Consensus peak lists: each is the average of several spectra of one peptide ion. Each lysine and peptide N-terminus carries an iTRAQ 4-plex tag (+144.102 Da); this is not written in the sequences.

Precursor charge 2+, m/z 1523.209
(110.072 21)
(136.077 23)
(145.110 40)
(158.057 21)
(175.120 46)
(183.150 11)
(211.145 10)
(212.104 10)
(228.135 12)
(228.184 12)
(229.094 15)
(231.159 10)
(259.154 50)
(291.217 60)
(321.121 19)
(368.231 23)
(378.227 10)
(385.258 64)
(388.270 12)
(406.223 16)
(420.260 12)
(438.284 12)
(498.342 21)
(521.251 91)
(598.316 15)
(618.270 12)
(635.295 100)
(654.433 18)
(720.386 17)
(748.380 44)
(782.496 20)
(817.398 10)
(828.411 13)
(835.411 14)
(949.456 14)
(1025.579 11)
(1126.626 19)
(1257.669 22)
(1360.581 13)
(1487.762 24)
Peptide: NFDNLSNS[Phospho]NSQITEMTNEQGVIPLR
Match probability: 0.55
Other contenders: NFDNLSNSNS[Phospho]QITEMTNEQGVIPLR (confidence 0.40)
The site of the modification is ambiguous.
Assigned peaks under the best match: 175.12 y1 | 385.26 y3 | 498.34 y4 | 654.43 y6 | 782.50 y7 | 1025.58 y9 | 1126.63 y10 | 1257.67 y11 | 1487.76 y13 | 259.15 b1 | 406.22 b2 | 521.25 b3 | 635.30 b4 | 748.38 b5 | 835.41 b6 | 949.46 b7 | 368.23 y3-NH3 | 618.27 b4-NH3 | 817.40 b6-H2O | 231.16 a1 | 378.23 a2 | 720.39 a5 | 183.15 internal-IP-CO | 211.15 internal-IP | 228.14 internal-NL | 145.11 intact tag

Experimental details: The sample material stems from Plasmodium falciparum. How were the ions fragmented? By HCD.